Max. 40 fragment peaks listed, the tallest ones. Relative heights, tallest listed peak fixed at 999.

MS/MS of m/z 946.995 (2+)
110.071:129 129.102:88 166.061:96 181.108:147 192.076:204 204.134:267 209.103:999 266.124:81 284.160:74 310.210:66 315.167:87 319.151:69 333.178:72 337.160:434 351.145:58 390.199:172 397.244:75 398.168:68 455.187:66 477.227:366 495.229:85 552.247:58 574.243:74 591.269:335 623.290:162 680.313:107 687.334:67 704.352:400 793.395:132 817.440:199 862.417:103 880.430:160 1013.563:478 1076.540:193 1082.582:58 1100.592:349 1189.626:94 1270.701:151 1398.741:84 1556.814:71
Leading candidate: AHQGTGAGISPVILNSGEGK
Confidence: 99%
Mods: none; Formula: C80H133N25O28; Matched intensity: 93%; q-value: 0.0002; Order not fixed by the main ion series: A1-H2, G4-T5, P11-V12, G19-K20
Ions assigned: 110.071 imm(H), 129.102 y1-H2O, 181.108 a2, 204.134 y2, 209.103 b2, 266.124 HQ internal, 284.160 SPV internal, 310.210 PVI internal, 315.167 y3-H2O, 319.151 b3-H2O, 333.178 y3, 337.160 b3, 390.199 y4, 397.244 ISPV internal, 477.227 y5, 495.229 b5, 552.247 b6, 574.243 y6-NH3, 591.269 y6, 623.290 b7, 680.313 b8, 687.334 y7-NH3, 704.352 y7, 793.395 b9, 817.440 y8, 862.417 b10-H2O, 880.430 b10, 1013.563 y10, 1076.540 b12, 1082.582 y11-H2O, 1100.592 y11, 1189.626 b13, 1270.701 y13, 1398.741 y15, 1556.814 y17

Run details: The protease used was trypsin. The mass spectrometer used for acquisition was Orbitrap Fusion Lumos.